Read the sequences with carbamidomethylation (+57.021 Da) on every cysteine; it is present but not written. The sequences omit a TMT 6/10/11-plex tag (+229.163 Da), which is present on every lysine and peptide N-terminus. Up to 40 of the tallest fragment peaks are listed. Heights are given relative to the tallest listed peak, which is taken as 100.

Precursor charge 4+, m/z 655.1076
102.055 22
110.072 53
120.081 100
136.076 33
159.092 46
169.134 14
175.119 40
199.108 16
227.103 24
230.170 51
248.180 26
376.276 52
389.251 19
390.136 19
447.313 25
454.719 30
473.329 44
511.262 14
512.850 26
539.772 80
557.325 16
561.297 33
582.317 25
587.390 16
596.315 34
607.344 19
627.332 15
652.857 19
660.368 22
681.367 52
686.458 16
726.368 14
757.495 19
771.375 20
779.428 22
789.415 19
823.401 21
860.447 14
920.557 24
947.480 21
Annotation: 539.77: b8++, 110.07: immonium H, 681.37: b11++, 230.17: whole tag, 175.12: y1, 596.32: b9++, 561.30: y5, 454.72: b6++, 227.10: int. PE, 660.37: y6, 102.06: immonium E, 779.43: b13++, 947.48: y9, 771.38: b5, 789.42: y7, 389.25: y3, 652.86: b10++, 199.11: int. PE-CO, 860.45: y8, 511.26: b7++
First choice: GPEEEHLGILGPVISAEVGDTIR (confidence 0.99)
Molecular formula: C112[13C]4H190N29[15N]O38; Backbone bonds with an ion: 15 of 22; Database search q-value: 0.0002; Source protein: ferroxidase (CP, A0A3Q1NJB1); Organism: Bos taurus

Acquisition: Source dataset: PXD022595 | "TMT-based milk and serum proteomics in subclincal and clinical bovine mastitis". The sample analysed here came from Bos taurus. Experimental condition: material: serum. The digesting enzyme was trypsin. Measured on Q Exactive.